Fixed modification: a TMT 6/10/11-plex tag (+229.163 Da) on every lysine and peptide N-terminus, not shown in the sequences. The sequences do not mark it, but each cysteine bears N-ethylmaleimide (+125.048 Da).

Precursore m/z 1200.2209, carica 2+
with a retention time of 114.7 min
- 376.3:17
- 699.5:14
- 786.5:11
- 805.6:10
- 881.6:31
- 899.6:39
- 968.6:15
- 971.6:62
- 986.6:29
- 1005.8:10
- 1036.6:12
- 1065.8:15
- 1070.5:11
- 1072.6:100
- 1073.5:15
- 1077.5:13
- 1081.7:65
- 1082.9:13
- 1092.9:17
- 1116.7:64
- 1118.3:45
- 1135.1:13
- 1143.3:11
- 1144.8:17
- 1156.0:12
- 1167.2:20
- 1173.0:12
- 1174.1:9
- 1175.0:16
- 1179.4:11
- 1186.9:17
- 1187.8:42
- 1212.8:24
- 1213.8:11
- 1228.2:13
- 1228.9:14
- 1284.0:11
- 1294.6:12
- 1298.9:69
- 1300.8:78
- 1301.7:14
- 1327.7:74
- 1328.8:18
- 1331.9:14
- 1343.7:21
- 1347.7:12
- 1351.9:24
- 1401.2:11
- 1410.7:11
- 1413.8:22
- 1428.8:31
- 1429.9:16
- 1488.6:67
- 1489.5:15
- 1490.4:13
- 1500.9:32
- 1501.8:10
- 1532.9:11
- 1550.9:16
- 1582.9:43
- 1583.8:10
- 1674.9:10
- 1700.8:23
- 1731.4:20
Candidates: {"QVLESISIIDTPGILSGAK": 0.99}
Mods: only the fixed ones; Molecular formula: C102[13C]8H189N23[15N]2O33; Precursor mass error: +7.7 ppm; From protein: EH domain-containing protein 2 (Ehd2, Q8BH64); Precursor neutral mass: 2398.427 Da; Peptide ends: one end was not made by the enzyme; Order taken from the database: Q1-E4, P12-G13, I14-A18
Peak labels:
376.3	y1
971.6	y8
1072.6	y9
1187.8	y10
1300.8	y11
1413.8	y12
1500.9	y13
699.5	b4
786.5	b5
899.6	b6
986.6	b7
1212.8	b9
1327.7	b10
1428.8	b11
1582.9	b13
881.6	b6-H2O
968.6	b7-H2O
1081.7	b8-H2O
1410.7	b11-H2O
1073.5	y9 isotope
1213.8	b9 isotope
1301.7	y11 isotope
1328.8	b10 isotope
1429.9	b11 isotope
1501.8	y13 isotope
1583.8	b13 isotope

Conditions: Organism: Mus musculus. Peptides were generated by digestion with trypsin. Spectra were recorded on LTQ Orbitrap Velos using CID fragmentation. Fragment tolerance: 0.5 m/z.